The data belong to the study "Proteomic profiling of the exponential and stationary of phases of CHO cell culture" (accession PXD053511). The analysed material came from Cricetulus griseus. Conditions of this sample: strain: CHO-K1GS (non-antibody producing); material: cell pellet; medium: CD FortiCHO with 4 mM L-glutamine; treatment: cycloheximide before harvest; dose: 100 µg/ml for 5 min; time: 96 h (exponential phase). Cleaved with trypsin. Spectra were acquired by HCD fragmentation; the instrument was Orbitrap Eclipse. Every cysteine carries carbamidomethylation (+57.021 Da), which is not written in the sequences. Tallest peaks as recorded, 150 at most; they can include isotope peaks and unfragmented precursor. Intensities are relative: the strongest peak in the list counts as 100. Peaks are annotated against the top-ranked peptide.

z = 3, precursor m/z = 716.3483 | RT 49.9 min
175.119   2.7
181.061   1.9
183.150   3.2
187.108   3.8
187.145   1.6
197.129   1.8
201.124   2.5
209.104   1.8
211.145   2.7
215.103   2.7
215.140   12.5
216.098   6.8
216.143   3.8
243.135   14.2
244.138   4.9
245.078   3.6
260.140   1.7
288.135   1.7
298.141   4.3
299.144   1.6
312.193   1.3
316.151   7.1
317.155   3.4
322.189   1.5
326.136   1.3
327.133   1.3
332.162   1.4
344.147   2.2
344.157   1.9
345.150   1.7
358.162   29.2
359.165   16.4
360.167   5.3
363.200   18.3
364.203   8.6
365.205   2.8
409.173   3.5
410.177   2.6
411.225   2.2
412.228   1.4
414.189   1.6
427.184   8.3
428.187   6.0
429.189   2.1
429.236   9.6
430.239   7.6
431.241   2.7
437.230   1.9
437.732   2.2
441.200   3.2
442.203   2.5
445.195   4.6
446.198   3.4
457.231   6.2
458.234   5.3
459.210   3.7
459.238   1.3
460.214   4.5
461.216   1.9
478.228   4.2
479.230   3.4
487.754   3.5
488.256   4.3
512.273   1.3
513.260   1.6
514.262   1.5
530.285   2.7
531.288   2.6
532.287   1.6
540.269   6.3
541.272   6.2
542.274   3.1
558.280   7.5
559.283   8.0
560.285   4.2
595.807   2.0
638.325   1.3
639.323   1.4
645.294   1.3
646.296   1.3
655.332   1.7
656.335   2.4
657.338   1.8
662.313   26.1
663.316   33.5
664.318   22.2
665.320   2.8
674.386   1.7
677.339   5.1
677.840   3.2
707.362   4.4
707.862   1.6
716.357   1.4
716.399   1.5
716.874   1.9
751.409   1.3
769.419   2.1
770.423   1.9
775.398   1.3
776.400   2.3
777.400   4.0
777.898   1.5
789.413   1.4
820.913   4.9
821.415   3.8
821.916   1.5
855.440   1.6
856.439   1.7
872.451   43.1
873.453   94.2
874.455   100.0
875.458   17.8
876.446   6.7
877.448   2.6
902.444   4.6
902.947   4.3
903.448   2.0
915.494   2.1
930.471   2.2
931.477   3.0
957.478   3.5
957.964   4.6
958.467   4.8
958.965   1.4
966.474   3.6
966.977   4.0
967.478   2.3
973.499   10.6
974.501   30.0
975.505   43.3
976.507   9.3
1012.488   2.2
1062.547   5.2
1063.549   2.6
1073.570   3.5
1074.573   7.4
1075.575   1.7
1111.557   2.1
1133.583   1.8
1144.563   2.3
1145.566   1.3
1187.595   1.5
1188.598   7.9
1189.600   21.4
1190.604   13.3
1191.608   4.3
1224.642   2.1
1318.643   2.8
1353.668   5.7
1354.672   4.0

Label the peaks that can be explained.
175.12: y1; 674.39: y5; 789.41: y6; 876.45: y7; 488.26: y8²⁺; 1062.55: y9; 1133.58: y10; 595.81: y11²⁺; 1353.67: y12; 677.34: y12²⁺; 777.40: y14²⁺; 820.91: y15²⁺; 902.44: y16²⁺; 966.47: y17²⁺; 216.10: b2; 344.16: b3; 957.48: y17-H2O²⁺; 957.96: y17-NH3²⁺; 327.13: b3-NH3; 677.84: y12²⁺ M+1; 777.90: y14²⁺ M+1; 821.42: y15²⁺ M+1; 821.92: y15²⁺ M+2; 877.45: y7 M+1; 902.95: y16²⁺ M+1; 903.45: y16²⁺ M+2; 958.47: y17-NH3²⁺ M+1; 958.97: y17-NH3²⁺ M+2; 966.98: y17²⁺ M+1; 967.48: y17²⁺ M+2; 1063.55: y9 M+1; 1354.67: y12 M+1

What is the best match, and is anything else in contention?
1. SQQYSSIYGASVSDEELKR	0.99
Likely interfering peptide: IEDVTPIPSDSTR, charge 2, m/z 715.37; its peaks: 243.14: b2; 358.16: b3; 363.20: y3; 457.23: b4; 478.23: y4; 558.28: b5; 655.33: b6; 662.31: y6; 775.40: y7; 872.45: y8; 973.50: y9; 1187.60: y11